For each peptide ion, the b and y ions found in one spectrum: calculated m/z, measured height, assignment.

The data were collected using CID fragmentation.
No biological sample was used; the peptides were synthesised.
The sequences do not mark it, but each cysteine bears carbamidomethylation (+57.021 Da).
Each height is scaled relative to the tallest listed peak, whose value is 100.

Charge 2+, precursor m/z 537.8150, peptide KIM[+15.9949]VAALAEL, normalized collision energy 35
242.186	2	b(2)
261.145	9	y(2)
280.167	1	b(5)²⁺
315.686	1	b(6)²⁺
332.182	9	y(3)
372.228	3	b(7)²⁺
389.222	6	b(3)
407.746	24	b(8)²⁺
445.266	10	y(4)
472.268	100	b(9)²⁺
488.290	7	b(4)
516.303	16	y(5)
559.327	6	b(5)
587.340	5	y(6)
630.364	17	b(6)
686.408	5	y(7)
743.448	25	b(7)
814.486	41	b(8)
943.528	24	b(9)
946.528	1	y(9)

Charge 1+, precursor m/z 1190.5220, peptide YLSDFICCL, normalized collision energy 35
364.187	1	b(3)
452.163	96	y(3)
479.214	7	b(4)
565.247	27	y(4)
626.282	30	b(5)
712.316	31	y(5)
739.366	88	b(6)
827.343	17	y(6)
899.397	61	b(7)
914.375	63	y(7)
1027.459	3	y(8)
1059.427	100	b(8)

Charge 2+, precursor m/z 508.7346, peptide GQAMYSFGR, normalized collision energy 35
175.119	3	y(1)
186.087	29	b(2)
232.140	6	y(2)
257.124	27	b(3)
315.156	1	y(5)²⁺
379.209	11	y(3)
388.165	24	b(4)
416.195	4	y(7)²⁺
466.241	39	y(4)
480.224	9	y(8)²⁺
551.228	22	b(5)
629.304	72	y(5)
638.260	8	b(6)
760.345	55	y(6)
785.329	5	b(7)
831.382	100	y(7)
842.350	2	b(8)